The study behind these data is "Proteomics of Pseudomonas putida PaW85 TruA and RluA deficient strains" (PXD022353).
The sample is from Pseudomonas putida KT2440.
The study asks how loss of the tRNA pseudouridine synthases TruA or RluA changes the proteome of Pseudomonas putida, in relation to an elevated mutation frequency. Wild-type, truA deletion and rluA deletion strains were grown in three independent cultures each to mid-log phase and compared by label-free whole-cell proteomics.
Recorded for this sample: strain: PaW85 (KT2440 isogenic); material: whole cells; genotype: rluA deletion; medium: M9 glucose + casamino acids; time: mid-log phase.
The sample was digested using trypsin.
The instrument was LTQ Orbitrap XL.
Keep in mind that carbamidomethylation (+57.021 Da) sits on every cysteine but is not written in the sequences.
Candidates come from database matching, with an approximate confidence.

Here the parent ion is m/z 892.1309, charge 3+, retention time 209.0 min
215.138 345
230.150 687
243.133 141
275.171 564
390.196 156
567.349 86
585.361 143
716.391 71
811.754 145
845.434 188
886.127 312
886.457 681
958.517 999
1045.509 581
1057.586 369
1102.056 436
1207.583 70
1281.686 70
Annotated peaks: 275.171 -> y3; 390.196 -> y4; 716.391 -> y7; 845.434 -> y8; 958.517 -> y9; 1057.586 -> y10; 1281.686 -> y12; 1045.509 -> y19++; 1102.056 -> y20++; 243.133 -> b2; 585.361 -> b5; 567.349 -> b5-H2O; 215.138 -> a2; 886.127 -> prec-H2O+++; 886.457 -> prec-NH3+++; 230.150 -> internal TK
Peptide call: EITKLFENEAAFSHVLELNVDGAK
Conf.: 90%
Modified residues: none; Elemental formula: C120H188N30O39; Calculated monoisotopic mass: 2673.3650 Da; Explained intensity: 96%; Backbone bonds with an ion: 10 of 23; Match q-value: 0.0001; Measured neutral mass: 2673.371 Da; Order not fixed by the main ion series: E1-I2, T3-K4, F6-F12, S13-H14, L18-V20, G22-K24